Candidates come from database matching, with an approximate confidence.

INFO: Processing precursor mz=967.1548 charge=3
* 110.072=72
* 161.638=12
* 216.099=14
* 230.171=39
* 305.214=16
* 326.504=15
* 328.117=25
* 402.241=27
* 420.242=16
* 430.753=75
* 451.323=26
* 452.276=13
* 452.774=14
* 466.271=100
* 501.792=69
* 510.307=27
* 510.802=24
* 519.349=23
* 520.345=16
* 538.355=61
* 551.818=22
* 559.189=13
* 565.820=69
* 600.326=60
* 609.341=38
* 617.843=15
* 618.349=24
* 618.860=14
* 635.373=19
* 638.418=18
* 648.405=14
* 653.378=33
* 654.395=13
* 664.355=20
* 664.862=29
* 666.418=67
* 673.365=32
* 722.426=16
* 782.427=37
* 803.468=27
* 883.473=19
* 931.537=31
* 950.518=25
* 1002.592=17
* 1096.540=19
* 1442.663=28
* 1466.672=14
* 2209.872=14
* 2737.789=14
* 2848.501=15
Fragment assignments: imm(H) at 110.072 | internal QS at 216.099 | cleaved tag at 305.214 | internal PDD at 328.117 | b4(2+) at 402.241 | b5(2+) at 430.753 | y1 at 451.323 | b6(2+) at 466.271 | b7(2+) at 501.792 | b2 at 519.349 | y2-H2O at 520.345 | y2 at 538.355 | b8(2+) at 565.820 | b9-H2O(2+) at 600.326 | b9(2+) at 609.341 | y3-H2O at 635.373 | a3 at 638.418 | b3-H2O at 648.405 | y3 at 653.378 | b10-H2O(2+) at 664.355 | b10-NH3(2+) at 664.862 | b3 at 666.418 | b10(2+) at 673.365 | y4 at 782.427 | b4 at 803.468 | y5 at 883.473 | b6 at 931.537 | y7-H2O at 1096.540
Possible identities:
1. (+304.21)-LTFHGAAQSQLPDDC(+57.02)ATEDSK(+304.21) (prob. 99%)
Formula: C111[13C]14H197N29[15N]4O43S
Calculated mass: 2898.4315 Da
Precursor mass error: +3.8 ppm
Matched intensity: 72%
Neutral mass: 2898.443 Da
Residues whose order the peaks leave open: L1-T2, L11-A16

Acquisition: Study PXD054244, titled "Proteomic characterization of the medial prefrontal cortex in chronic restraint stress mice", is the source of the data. The sample was obtained from Mus musculus. Recorded for this sample: material: medial prefrontal cortex. The digest was prepared with trypsin. Data were collected on Orbitrap Fusion Lumos.